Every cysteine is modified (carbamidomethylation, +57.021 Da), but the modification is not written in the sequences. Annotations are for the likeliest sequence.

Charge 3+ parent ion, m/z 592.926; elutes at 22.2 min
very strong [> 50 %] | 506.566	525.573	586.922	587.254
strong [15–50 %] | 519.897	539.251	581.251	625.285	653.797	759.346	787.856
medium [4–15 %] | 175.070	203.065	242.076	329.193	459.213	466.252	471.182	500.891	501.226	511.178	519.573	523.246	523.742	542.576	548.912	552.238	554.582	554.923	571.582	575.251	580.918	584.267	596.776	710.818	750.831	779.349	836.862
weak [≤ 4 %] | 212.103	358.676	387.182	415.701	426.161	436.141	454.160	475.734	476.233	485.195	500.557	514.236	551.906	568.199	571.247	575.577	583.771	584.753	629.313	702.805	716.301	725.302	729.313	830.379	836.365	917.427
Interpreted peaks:
  329.193 y(3) +PGR
  466.252 y(4) +H
  629.313 y(5) +Y
  358.676 y(6)^2 +S
  415.701 y(8)^2 +GG
  917.427 y(9) +S
  459.213 y(9)^2
  523.246 y(10)^2 +Q
  596.776 y(11)^2 +F
  625.285 y(12)^2 +G
  653.797 y(13)^2 +G
  710.818 y(14)^2 +N
  759.346 y(15)^2 +P
  506.566 y(15)^3
  787.856 y(16)^2 +G
  525.573 y(16)^3
  554.582 y(17)^3 +S
  203.065 b(2) +DS
  471.182 b(5) +GPN
  514.236 y(10)-H2O^2
  750.831 y(15)-NH3^2
  779.349 y(16)-NH3^2
  242.076 b(3)-H2O
  454.160 b(5)-NH3
  511.178 b(6)-NH3
  568.199 b(7)-NH3
  175.070 a(2)
  586.922 parent-H2O^3
  587.254 parent-NH3^3
  212.103 internal PN
First choice: DSGPNGGFQSGGSYHPGR (confidence 99%)
PTMs: none | Molecular formula: C74H105N25O27 | Share of listed intensity explained: 76% | Precursor neutral mass: 1775.756 Da | Order not shown by the fragments: P16-R18

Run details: Sample conditions: run type: standard. Method used for fragmentation: HCD. Material: synthetic peptides.